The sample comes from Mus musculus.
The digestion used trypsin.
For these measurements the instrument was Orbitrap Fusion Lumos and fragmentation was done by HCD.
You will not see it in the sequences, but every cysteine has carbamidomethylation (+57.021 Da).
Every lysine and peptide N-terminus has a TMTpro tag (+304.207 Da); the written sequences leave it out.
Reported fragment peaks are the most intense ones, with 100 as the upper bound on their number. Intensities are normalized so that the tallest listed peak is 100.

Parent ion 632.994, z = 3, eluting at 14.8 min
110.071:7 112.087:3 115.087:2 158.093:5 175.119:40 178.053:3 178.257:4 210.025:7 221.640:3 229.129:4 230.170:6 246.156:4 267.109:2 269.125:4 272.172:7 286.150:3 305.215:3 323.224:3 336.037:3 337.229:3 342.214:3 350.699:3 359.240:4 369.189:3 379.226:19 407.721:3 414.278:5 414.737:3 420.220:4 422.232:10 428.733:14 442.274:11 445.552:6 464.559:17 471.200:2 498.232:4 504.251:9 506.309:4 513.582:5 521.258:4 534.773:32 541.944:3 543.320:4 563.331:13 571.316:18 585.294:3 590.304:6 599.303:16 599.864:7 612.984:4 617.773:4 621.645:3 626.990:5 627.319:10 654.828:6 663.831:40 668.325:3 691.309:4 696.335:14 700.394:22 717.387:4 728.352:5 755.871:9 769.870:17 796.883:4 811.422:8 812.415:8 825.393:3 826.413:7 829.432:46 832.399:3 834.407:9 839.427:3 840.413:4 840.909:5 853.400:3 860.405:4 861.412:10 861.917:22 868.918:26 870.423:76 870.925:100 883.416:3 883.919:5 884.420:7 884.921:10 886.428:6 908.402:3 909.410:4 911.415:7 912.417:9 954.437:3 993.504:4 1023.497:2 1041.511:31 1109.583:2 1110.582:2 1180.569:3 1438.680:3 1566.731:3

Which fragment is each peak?
  175.119 y1
  246.156 y2
  359.240 y3
  506.309 y4
  563.331 y5
  700.394 y6
  350.699 y6 2+
  829.432 y7
  1041.511 y9
  521.258 y9 2+
  663.831 y11 2+
  728.352 y12 2+
  442.274 b1
  221.640 b1 2+
  571.316 b2
  428.733 b4 2+
  534.773 b6 2+
  696.335 b9 2+
  769.870 b10 2+
  826.413 b11 2+
  158.093 y1-NH3
  229.129 y2-NH3
  342.214 y3-NH3
  811.422 y7-H2O
  1023.497 y9-H2O
  590.304 y10-H2O 2+
  654.828 y11-H2O 2+
  1438.680 y12-NH3
  839.427 b4-NH3
  420.220 b4-NH3 2+
  414.278 a1
  543.320 a2
  626.990 prec-H2O 3+
  627.319 prec-NH3 3+
  267.109 int. EH
  286.150 int. ER
  369.189 int. RPD
  471.200 int. EHGF
  498.232 int. ERPD
  110.071 immonium H
  112.087 immonium R-NH3
  305.215 cleaved tag

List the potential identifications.
HEERPDEHGFIAR, probability 0.99

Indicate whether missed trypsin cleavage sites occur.
No, none.

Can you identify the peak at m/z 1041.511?
The m/z 1041.511 peak is y9, meaning the last 9 residues (PDEHGFIAR), charge 1+.

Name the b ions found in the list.
b1, b2, b4, b6, b9, b10 and b11.